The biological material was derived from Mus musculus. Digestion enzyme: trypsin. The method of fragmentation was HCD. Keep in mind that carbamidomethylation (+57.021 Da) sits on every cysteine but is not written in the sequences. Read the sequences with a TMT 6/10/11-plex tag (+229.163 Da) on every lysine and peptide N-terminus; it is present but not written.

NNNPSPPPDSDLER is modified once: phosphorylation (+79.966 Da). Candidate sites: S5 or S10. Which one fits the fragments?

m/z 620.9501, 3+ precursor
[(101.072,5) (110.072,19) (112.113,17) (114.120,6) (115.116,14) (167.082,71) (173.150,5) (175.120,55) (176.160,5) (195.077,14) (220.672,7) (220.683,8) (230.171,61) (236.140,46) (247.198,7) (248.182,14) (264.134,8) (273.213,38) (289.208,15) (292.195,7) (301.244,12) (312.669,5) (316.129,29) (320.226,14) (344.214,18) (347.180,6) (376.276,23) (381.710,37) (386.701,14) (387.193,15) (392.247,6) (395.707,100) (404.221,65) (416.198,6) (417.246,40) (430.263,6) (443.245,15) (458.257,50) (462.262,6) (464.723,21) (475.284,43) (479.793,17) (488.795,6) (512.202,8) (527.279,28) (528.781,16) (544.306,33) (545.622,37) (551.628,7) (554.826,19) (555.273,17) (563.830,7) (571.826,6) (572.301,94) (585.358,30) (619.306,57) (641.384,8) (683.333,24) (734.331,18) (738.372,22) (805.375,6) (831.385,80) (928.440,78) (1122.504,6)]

Fits S5, not S10: y5 at 619.306, y7 at 831.385 and y8 at 928.440. The peptide is NNNPS(ph)PPPDSDLER; the site is S5.

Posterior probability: 99%
Fragment annotation: 175.120: y1, 417.246: y3, 619.306: y5, 734.331: y6, 831.385: y7, 416.198: y7²⁺, 928.440: y8, 464.723: y8²⁺, 344.214: b1, 458.257: b2, 572.301: b3, 555.273: b3-NH3, 738.372: b5-H3PO4, 430.263: a2, 544.306: a3, 512.202: internal PPDSD, 230.171: cleaved tag